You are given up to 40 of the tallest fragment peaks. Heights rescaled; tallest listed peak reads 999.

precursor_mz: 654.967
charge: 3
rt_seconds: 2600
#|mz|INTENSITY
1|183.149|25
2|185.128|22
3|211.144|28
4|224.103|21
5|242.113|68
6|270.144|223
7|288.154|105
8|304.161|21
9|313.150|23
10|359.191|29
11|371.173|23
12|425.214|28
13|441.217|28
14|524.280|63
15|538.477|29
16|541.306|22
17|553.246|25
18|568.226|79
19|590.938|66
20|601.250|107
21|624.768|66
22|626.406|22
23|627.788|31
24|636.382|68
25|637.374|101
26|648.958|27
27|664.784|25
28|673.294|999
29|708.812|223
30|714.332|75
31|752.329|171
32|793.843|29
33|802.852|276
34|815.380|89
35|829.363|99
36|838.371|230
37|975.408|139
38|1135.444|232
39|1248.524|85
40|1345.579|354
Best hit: SSLATSAPLC(+57.02)C(+57.02)TLC(+57.02)HER
ID confidence: confident, 99%
Other candidates: none in contention
Mods: carbamidomethylation on C10, carbamidomethylation on C11 and carbamidomethylation on C14; Elemental formula: C78H131N25O28S3; Monoisotopic mass: 1961.8758 Da; Share of listed intensity explained: 87%; Protein match: Interferon regulatory factor 2-binding protein 2 (IRF2BP2, Q7Z5L9); Position in protein: 496-512; Species: Homo sapiens
Assignments: {"y2": 304.161, "y3": 441.217, "y4": 601.250, "y5": 714.332, "y6": 815.380, "y7": 975.408, "y8": 1135.444, "y8^2": 568.226, "y9": 1248.524, "y9^2": 624.768, "y10": 1345.579, "y10^2": 673.294, "y11^2": 708.812, "y12^2": 752.329, "y13^2": 802.852, "y14^2": 838.371, "b3": 288.154, "b4": 359.191, "y10-NH3^2": 664.784, "y13-H2O^2": 793.843, "y14-H2O^2": 829.363, "b3-H2O": 270.144, "prec-H2O^3": 648.958, "int(PL-CO)": 183.149, "int(LA)": 185.128, "int(PL)": 211.144, "int(PLC(+57.02))": 371.173}

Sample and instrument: Species sampled: Homo sapiens. The sample: material: exosomes (extracellular vesicles) from AML blasts; clinical group: acute myeloid leukemia; method: LC-MS/MS, Q Exactive. The data were collected using HCD fragmentation.